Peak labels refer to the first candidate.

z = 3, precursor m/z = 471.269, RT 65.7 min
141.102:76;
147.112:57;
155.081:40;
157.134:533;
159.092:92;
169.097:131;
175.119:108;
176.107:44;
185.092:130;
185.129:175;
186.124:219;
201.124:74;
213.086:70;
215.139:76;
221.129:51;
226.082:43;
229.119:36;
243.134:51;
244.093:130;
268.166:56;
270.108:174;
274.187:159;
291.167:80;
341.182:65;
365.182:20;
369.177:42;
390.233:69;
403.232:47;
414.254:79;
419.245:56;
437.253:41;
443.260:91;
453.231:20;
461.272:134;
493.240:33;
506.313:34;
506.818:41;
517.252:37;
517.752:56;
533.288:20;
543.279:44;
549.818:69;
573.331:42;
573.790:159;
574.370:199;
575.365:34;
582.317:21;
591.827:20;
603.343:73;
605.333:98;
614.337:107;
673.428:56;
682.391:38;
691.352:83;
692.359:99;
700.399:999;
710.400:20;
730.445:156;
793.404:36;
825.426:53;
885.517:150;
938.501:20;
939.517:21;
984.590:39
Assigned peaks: 175.12 [y1 +R]; 274.19 [y2 +V]; 403.23 [y3 +E]; 603.34 [y5 +SI]; 700.40 [y6 +P]; 885.52 [y7 +K(cam)]; 443.26 [y7 2+]; 984.59 [y8 +V]; 549.82 [y9 2+ +N]; 614.34 [y10 2+ +E]; 185.13 [b2 +AL]; 682.39 [y6-H2O]; 605.33 [y10-H2O 2+]; 157.13 [a2]; 185.09 [internal-PS]; 201.12 [internal-SI]; 215.14 [internal-LE-CO]; 226.08 [internal-EN-H2O]; 229.12 [internal-EV]; 243.13 [internal-LE]; 244.09 [internal-EN]
Peptide matches:
#1 ALENVK(cam)PSIEVR: 90%
Monoisotopic mass: 1410.7831 Da; Intensity explained: 53%; Cleavages seen: 9 of 11; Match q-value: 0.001; Protein: Small ribosomal subunit protein uS7 (rpsG, Q6MJ12); Protein positions: 66-77; Neutral mass: 1410.785 Da; Order not fixed by the main ion series: A1-L2, S8-I9

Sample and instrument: The sample: organism: Bdellovibrio bacteriovorus; material: cells; extract: whole cell extract; method: Q Exactive, HCD, 120 min gradient. The sample was digested using trypsin. Note that fragmentation was by HCD.